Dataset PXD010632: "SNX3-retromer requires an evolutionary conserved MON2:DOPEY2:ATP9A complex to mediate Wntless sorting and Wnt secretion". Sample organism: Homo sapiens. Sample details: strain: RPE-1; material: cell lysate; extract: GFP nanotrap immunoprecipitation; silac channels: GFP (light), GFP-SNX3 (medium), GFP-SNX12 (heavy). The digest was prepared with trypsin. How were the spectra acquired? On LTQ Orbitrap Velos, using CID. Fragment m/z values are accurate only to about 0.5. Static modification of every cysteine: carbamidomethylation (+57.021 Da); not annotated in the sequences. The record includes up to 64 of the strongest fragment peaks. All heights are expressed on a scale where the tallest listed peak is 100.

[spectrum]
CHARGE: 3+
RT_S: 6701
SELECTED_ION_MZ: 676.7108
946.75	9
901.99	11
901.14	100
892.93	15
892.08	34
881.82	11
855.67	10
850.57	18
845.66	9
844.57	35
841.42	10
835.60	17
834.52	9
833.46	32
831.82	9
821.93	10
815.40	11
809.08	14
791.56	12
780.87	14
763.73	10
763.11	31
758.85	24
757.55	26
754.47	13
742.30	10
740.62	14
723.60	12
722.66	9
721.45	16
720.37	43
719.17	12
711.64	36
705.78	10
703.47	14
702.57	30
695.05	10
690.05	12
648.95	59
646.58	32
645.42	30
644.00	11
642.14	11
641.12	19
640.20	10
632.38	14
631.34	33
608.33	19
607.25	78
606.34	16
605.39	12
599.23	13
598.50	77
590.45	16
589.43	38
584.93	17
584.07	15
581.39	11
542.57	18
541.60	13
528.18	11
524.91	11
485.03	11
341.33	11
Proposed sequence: NILAFR[+10.0083]DQNILLGTTYR[+10.0083]
Estimated confidence: 99%
PTMs: a heavy SILAC label on R6 and a heavy SILAC label on R17 | Molecular formula: C78[13C]12H146N18[15N]8O26 | Theoretical neutral mass: 2027.1067 Da | Mass error: +1.9 ppm | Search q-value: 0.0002 | From protein: DNA-dependent protein kinase catalytic subunit (PRKDC, P78527) | Neutral mass: 2027.111 Da
Fragment annotation: b3 = 341.33 | b10^2+ = 598.50 | y5 = 607.25 | y5 isotope = 608.33 | b12^2+ = 711.64 | y6 = 720.37 | y6 isotope = 721.45 | y13^2+ = 809.08 | y7 = 833.46 | y7 isotope = 834.52 | y14^2+ = 844.57 | y15^2+ = 901.14